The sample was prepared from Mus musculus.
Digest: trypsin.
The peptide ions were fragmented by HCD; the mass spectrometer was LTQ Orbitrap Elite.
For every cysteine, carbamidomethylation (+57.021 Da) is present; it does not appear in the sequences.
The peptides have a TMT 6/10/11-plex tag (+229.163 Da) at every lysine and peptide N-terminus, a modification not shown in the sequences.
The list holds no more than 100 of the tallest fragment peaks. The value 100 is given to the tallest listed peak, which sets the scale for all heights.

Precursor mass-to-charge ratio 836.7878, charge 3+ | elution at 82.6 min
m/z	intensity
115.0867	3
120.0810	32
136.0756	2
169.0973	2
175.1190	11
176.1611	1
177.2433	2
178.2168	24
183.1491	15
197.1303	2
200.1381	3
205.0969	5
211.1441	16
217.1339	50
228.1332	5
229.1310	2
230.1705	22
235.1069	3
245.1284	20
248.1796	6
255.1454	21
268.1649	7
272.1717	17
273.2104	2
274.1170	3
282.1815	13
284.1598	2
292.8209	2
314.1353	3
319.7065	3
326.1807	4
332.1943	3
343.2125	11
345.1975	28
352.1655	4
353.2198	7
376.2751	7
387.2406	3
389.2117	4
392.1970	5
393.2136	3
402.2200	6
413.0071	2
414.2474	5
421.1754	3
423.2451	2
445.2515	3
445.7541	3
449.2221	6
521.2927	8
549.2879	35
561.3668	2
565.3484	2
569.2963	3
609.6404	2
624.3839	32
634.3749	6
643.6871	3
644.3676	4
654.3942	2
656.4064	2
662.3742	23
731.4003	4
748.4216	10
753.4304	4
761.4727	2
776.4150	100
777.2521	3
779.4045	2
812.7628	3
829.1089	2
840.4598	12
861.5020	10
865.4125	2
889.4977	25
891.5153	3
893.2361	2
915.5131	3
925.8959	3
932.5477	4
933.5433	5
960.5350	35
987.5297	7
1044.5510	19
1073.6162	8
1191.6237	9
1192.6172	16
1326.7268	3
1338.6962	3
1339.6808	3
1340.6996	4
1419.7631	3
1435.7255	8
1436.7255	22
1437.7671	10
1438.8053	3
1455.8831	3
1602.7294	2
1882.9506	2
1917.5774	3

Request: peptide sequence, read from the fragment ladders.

Taking the precursor at m/z 836.7878 with its charge of 3+, we get a neutral mass of 2507.342 Da.

y ladder, starting at 19.018 for water plus a proton, read from the C-terminus:
y1 175.1190: +156.1012 = R
y2 272.1717: +97.0527 = P
y3 343.2125: +71.0408 = A
y4 414.2474: +71.0349 = A
y6 624.3839: +210.1365 = a gap consistent with L/I + P
y7 753.4304: +129.0465 = E
y8 840.4598: +87.0294 = S
y9 987.5297: +147.0699 = F
y10 1044.5510: +57.0213 = G
y11 1191.6237: +147.0727 = F
y12 1338.6962: +147.0725 = F
Remaining mass between the last y ion and MH+: 1169.65 = unidentified residues

b series, reading in from the N-terminus, initial value a proton (1.007):
b1 345.1975: +344.1902 = perhaps D, after taking off the terminal +229.16
b2 402.2200: +57.0225 = G
b3 549.2879: +147.0679 = F
b4 662.3742: +113.0863 = L/I
b5 776.4150: +114.0408 = N
b6 889.4977: +113.0827 = L/I
b7 960.5350: +71.0373 = A
b8 1073.6162: +113.0812 = L/I

Across the two ladders, b 1073.6162 to the complement of y 1338.6962: 97.04 = P

What the steps support is [gap 344.1902]GFLNLALPFFGFSE[gap 210.1365]AAPR; they leave the rest open. Leu and Ile weigh the same, so both are written L.

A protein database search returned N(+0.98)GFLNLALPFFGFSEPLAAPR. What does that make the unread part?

Gap 344.1902 -> (+229.16)-N(+0.98) (344.190)
Gap 210.1365 -> PL (210.137)
Its calculated mass is 2507.342 Da, and the precursor gives 2507.342.

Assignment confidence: 0.99
Marked peaks: 776.4150 -> b5, 217.1339 -> internal-PF-28, 549.2879 -> b3, 960.5350 -> b7, 120.0810 -> immonium F, 624.3839 -> y6, 345.1975 -> b1, 889.4977 -> b6, 662.3742 -> b4, 230.1705 -> intact tag, 255.1454 -> y2-17, 245.1284 -> internal-PF, 1044.5510 -> y10, 272.1717 -> y2, 211.1441 -> internal-LP, 183.1491 -> internal-LP-28, 282.1815 -> internal-ALP, 840.4598 -> y8, 343.2125 -> y3, 175.1190 -> y1, 748.4216 -> a5, 861.5020 -> a6, 1191.6237 -> y11, 521.2927 -> a3, 1073.6162 -> b8, 1435.7255 -> y13, 987.5297 -> y9, 353.2198 -> internal-PLAA, 449.2221 -> internal-PFFG, 402.2200 -> b2, 634.3749 -> a4, 414.2474 -> y4, 392.1970 -> internal-PFF, 205.0969 -> internal-GF, 933.5433 -> a7+i, 228.1332 -> internal-LN, 352.1655 -> internal-FFG, 932.5477 -> a7, 753.4304 -> y7, 326.1807 -> y3-17, 644.3676 -> b4-18, 235.1069 -> internal-FS, 200.1381 -> internal-LN-28, 314.1353 -> internal-SEP, 1338.6962 -> y12, 421.1754 -> internal-GFSE, 169.0973 -> internal-AP